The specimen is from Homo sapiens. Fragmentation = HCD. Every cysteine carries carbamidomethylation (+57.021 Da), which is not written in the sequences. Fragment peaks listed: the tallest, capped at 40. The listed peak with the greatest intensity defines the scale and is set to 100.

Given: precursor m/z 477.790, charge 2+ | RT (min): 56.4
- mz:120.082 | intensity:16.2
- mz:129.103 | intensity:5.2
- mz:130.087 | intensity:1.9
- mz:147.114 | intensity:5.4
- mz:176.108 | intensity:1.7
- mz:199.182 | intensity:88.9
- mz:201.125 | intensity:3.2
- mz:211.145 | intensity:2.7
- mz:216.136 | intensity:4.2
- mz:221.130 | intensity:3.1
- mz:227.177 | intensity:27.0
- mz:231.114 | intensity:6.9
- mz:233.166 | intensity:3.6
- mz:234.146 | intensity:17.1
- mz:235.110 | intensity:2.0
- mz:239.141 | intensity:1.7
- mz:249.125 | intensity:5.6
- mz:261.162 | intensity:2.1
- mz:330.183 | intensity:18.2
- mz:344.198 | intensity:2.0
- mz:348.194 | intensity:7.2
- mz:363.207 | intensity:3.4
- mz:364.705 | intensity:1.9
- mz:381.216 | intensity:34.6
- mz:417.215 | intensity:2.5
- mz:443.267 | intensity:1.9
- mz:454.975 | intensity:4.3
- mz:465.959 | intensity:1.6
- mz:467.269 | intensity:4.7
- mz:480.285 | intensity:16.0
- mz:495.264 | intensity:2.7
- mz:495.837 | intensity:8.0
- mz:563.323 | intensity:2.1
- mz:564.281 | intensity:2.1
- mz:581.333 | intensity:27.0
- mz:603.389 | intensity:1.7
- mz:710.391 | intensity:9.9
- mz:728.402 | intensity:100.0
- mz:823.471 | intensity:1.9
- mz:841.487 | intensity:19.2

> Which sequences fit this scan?
LLFTVFSK
Confidence in the match: very strong

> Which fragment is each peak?
728.402 is y6, 199.182 is a2, 381.216 is y3, 227.177 is b2, 581.333 is y5, 841.487 is y7, 330.183 is int. FTV-H2O, 234.146 is y2, 120.082 is imm F, 480.285 is y4, 710.391 is y6-H2O, 348.194 is int. FTV, 231.114 is int. FT-H2O, 249.125 is int. FT, 147.114 is y1, 129.103 is y1-H2O, 216.136 is y2-H2O, 233.166 is int. LF-CO, 363.207 is y3-H2O, 201.125 is int. TV, 221.130 is int. FT-CO, 495.264 is int. FTVF, 563.323 is y5-H2O, 261.162 is int. LF, 235.110 is int. FS, 823.471 is y7-H2O, 130.087 is y1-NH3, 364.705 is y6^2